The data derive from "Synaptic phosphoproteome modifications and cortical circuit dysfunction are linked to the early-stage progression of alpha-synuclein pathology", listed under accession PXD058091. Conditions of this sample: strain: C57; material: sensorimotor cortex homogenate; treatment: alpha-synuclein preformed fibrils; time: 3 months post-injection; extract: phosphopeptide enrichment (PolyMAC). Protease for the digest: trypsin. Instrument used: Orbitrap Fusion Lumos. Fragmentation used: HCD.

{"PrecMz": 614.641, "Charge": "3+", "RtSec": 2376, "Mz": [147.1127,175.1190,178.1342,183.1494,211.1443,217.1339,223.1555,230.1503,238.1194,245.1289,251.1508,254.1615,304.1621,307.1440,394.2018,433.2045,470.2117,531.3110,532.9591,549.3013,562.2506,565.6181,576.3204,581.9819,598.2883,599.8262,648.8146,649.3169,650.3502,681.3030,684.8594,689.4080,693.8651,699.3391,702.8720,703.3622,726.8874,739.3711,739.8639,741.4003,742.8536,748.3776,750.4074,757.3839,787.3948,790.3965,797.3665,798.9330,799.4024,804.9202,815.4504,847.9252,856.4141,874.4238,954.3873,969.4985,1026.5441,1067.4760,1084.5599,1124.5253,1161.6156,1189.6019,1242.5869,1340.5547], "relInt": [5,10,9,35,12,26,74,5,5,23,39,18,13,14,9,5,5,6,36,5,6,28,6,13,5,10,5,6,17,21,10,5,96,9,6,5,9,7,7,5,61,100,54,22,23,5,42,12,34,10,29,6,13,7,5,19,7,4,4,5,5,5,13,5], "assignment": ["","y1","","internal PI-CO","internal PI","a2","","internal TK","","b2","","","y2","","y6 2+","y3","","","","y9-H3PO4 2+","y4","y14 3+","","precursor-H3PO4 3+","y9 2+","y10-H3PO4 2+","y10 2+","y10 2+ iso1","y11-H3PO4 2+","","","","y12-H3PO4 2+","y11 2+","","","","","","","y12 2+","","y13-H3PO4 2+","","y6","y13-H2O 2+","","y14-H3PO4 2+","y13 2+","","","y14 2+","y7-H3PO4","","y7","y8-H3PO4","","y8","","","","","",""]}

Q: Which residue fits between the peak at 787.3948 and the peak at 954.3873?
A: The difference is 166.9925, which corresponds to serine (S) with phosphorylation, residue mass 166.9984.

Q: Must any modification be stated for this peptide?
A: Yes, record phosphorylation on S9.

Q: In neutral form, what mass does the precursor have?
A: 1840.901 Da, from (m/z − 1.00728) × 3.

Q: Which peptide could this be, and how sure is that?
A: FPISTTKIS[+79.9663]PKEEER
Probability: 0.99